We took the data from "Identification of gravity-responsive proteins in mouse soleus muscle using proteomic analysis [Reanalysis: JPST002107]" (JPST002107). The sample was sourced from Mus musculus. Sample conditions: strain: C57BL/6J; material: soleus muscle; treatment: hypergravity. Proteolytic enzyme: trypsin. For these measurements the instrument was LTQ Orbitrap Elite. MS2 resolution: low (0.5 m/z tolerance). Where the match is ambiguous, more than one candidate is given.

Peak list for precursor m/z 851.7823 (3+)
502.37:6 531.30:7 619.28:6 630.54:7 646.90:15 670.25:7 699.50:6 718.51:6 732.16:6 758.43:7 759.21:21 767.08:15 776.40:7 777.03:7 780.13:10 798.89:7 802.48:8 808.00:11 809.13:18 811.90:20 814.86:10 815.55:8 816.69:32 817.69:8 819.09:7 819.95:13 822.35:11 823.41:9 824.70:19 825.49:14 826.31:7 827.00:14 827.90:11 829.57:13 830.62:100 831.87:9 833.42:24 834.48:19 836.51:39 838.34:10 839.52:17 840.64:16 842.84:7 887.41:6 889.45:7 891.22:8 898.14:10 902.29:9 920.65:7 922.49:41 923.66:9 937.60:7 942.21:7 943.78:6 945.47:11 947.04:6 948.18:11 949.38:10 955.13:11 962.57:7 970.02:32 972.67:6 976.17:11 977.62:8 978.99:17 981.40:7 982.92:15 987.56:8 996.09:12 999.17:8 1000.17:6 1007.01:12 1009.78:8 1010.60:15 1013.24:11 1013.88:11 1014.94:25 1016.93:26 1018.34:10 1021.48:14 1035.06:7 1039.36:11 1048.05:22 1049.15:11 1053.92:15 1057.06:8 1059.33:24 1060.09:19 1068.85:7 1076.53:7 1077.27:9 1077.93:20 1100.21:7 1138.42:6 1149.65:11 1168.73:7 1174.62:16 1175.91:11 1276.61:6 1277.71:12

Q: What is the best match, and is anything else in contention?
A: VGNEYVTKGQTVQQVYNSVGALAK (99%)

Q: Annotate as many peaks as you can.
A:
922.49 → y9
1021.48 → y10
1149.65 → y11
1277.71 → y12
996.09 → y19^2+
1077.93 → y20^2+
1276.61 → b12
767.08 → b14^2+
816.69 → b15^2+
898.14 → b16^2+
955.13 → b17^2+
1048.05 → b19^2+
1168.73 → b22^2+
923.66 → y9 isotope